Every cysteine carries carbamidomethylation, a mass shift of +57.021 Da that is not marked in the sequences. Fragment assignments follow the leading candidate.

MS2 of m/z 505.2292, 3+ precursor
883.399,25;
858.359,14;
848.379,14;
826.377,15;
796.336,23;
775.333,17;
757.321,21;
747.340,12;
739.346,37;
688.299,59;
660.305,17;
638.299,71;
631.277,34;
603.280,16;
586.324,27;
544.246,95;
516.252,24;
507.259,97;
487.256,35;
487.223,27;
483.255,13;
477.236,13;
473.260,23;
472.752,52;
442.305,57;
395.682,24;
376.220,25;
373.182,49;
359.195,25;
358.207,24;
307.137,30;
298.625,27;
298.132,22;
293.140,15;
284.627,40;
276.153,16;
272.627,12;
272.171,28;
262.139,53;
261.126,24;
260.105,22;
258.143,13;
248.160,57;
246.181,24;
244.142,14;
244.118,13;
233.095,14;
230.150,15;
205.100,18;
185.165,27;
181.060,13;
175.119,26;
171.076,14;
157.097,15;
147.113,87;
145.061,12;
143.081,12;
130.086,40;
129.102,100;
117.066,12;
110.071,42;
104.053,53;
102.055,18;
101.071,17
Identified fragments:
- y1, 147.113
- y2, 248.160
- y3, 376.220
- y4, 507.259
- y5, 638.299
- y6, 739.346
- y7, 826.377
- y8, 883.399
- b2, 244.142
- b3, 373.182
- b4, 487.223
- b4++, 244.118
- b5, 544.246
- b5++, 272.627
- b6, 631.277
- b7, 688.299
- b8, 775.333
- y1-H2O, 129.102
- y1-NH3, 130.086
- y2-H2O, 230.150
- y3-H2O, 358.207
- y3-NH3, 359.195
- b6-H2O++, 307.137
- b8-H2O, 757.321
- a5, 516.252
- a6, 603.280
- a7, 660.305
- a8, 747.340
- int(GS-CO), 117.066
- int(GS), 145.061
- int(TM-CO), 205.100
- int(TM), 233.095
- int(MQ), 260.105
- imm. Q, 101.071
- imm. E, 102.055
- imm. M, 104.053
Assignment: RSENGSGSTMMQTK
Confidence: 99%
Molecular formula: C57H100N20O24S2 | Calculated monoisotopic mass: 1512.6661 Da | Error: -0.2 ppm | Explained intensity: 63% | Organism: Homo sapiens | Neutral mass: 1512.666 Da

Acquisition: Species of origin: Homo sapiens. The sample: material: cell line; strain: TYKNUCP. Proteolytic enzyme: trypsin. These are HCD spectra.